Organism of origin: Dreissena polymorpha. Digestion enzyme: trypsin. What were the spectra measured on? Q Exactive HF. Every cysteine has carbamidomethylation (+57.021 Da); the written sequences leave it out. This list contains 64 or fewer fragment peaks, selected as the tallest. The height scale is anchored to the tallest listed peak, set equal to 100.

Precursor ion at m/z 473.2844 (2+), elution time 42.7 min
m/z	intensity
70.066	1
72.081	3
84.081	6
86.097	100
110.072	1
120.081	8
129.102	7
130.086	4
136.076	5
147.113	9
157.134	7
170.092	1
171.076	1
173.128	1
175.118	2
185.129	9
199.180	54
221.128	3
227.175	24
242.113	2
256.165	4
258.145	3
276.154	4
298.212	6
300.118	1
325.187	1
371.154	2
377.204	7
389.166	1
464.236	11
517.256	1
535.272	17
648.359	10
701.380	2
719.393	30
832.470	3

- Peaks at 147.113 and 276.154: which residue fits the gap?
  The residue mass of glutamate (E) is 129.043, which matches the gap of 129.041.

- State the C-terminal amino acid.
  Lysine, symbol K.

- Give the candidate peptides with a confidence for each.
  LLAIASTEK - 0.99

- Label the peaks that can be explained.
  86.10  imm. L/I
199.18  a2
719.39  y7
227.18  b2
535.27  y5
464.24  y4
648.36  y6
185.13  int LA
147.11  y1
129.10  y1-H2O
377.20  y3
157.13  int LA-CO
84.08  imm. K-NH3
298.21  b3
276.15  y2
256.17  int AIA
130.09  y1-NH3
832.47  y8
258.15  y2-H2O
701.38  y7-H2O
517.26  y5-H2O
389.17  int ASTE

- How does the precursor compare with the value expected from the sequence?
  The deviation from the calculated m/z of 473.2844 is 0.0 ppm.

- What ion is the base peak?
  The signal at m/z 86.097 is annotated imm. L/I: the immonium ion of leucine or isoleucine.

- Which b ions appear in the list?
  b2 and b3.